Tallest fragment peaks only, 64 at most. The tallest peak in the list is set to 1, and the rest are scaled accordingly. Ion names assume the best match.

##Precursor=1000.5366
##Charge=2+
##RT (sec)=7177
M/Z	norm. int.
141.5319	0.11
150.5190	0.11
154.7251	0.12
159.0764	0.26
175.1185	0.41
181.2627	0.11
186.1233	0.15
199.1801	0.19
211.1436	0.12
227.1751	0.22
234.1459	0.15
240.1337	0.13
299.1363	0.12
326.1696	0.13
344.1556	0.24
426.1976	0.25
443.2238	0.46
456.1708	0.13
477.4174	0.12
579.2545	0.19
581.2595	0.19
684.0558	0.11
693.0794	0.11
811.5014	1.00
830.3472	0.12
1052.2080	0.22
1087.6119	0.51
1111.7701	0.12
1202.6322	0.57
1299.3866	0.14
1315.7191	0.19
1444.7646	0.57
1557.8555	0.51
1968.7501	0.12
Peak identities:
175.1185,y1
811.5014,y7
1087.6119,y9
1202.6322,y10
1315.7191,y11
1444.7646,y12
1557.8555,y13
159.0764,b2
344.1556,b4
443.2238,b5
426.1976,b5-NH3
199.1801,internal LL-CO
211.1436,internal PL
227.1751,internal LL
Proposed peptide: TGANVIEIDFEPLLELAR 0.99
Elemental formula: C90H146N22O29; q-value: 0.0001; Protein's organism: Saccharomyces cerevisiae; Measured neutral mass: 1999.059 Da

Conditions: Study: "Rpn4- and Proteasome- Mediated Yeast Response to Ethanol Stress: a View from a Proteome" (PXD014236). Sample origin: Saccharomyces cerevisiae. Sample details: medium: YPD. The digesting enzyme was trypsin. Instrument for these spectra: Q Exactive HF.